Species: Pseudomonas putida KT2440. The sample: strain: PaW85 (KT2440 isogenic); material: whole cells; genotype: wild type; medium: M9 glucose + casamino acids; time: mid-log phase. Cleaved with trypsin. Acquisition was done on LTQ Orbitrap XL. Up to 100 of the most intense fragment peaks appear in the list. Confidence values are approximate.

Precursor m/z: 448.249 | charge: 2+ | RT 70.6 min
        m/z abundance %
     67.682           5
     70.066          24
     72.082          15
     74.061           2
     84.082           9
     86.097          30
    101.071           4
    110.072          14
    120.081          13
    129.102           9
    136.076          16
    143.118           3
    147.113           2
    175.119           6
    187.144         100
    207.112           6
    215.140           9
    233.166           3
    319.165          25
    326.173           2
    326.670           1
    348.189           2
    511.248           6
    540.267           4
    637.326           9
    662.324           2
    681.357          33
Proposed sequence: TIGLYNSK, probability 0.95
Mods: none
Theoretical neutral mass: 894.4811 Da
Matched intensity: 61%
From protein: Endonuclease III (nth, Q88NW2)
Protein's organism: Pseudomonas putida
Observed mass: 894.483 Da
Order taken from the database: T1-I2, G3-L4, N6-S7
Interpreted peaks: y1 at 147.113, y3 at 348.189, y4 at 511.248, y6 at 681.357, b2 at 215.140, y1-H2O at 129.102, a1 at 74.061, a2 at 187.144, imm. K-NH3 at 84.082, imm. L/I at 86.097, imm. Y at 136.076